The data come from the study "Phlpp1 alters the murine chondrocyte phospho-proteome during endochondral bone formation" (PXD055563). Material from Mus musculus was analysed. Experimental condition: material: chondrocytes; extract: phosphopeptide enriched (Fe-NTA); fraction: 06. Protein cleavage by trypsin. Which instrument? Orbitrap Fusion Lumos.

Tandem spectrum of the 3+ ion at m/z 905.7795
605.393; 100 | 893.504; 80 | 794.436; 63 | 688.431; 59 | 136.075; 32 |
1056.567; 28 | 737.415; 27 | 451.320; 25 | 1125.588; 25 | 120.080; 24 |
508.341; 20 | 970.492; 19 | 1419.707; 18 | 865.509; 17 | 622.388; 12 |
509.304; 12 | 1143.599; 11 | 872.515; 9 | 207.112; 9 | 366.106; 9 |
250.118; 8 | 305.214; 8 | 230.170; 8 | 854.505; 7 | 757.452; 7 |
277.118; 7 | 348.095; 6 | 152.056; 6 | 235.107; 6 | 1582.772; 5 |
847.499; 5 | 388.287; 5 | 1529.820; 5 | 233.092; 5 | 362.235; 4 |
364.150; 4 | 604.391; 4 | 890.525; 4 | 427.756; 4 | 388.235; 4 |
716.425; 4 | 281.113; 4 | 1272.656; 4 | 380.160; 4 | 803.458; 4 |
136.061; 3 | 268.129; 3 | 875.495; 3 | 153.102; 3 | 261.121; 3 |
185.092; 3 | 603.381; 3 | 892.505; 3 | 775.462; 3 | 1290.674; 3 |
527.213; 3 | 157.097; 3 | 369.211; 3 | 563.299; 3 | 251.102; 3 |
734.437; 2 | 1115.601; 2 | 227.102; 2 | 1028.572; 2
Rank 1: [TMTpro]-GFLDGVYSFEYYPST[Phospho]PGK[TMTpro] - 95%
Modified residues: a TMTpro tag on the N-terminus, phosphorylation on T15 and a TMTpro tag on K18
Molecular formula: C113[13C]14H182N21[15N]4O38P
Error: +0.0 ppm
Matched intensity: 87%
From protein: Filamin-B (Flnb, Q80X90)
Protein positions: 505-522
Taxon: Mus musculus
Measured neutral mass: 2714.317 Da
Residues the ladder does not order: P13-T15
Identified fragments:
* 451.320 = y(1)
* 508.341 = y(2)
* 605.393 = y(3)
* 970.492 = y(6)
* 362.235 = b(1)
* 509.304 = b(2)
* 622.388 = b(3)
* 737.415 = b(4)
* 794.436 = b(5)
* 893.504 = b(6)
* 1056.567 = b(7)
* 1143.599 = b(8)
* 1290.674 = b(9)
* 1419.707 = b(10)
* 1582.772 = b(11)
* 688.431 = y(4)-H3PO4
* 775.462 = y(5)-H3PO4
* 388.235 = y(5)-H3PO4(2+)
* 872.515 = y(6)-H3PO4
* 875.495 = b(6)-H2O
* 1125.588 = b(8)-H2O
* 1272.656 = b(9)-H2O
* 865.509 = a(6)
* 1028.572 = a(7)
* 1115.601 = a(8)
* 157.097 = int. GV
* 185.092 = int. PS
* 207.112 = int. SF-CO
* 233.092 = int. YS-H2O
* 235.107 = int. SF
* 251.102 = int. YS
* 261.121 = int. YP
* 277.118 = int. FE
* 348.095 = int. PST[Phospho]-H2O
* 364.150 = int. SFE
* 366.106 = int. PST[Phospho]
* 527.213 = int. YSFE
* 120.080 = imm. F
* 136.075 = imm. Y
* 305.214 = tag ion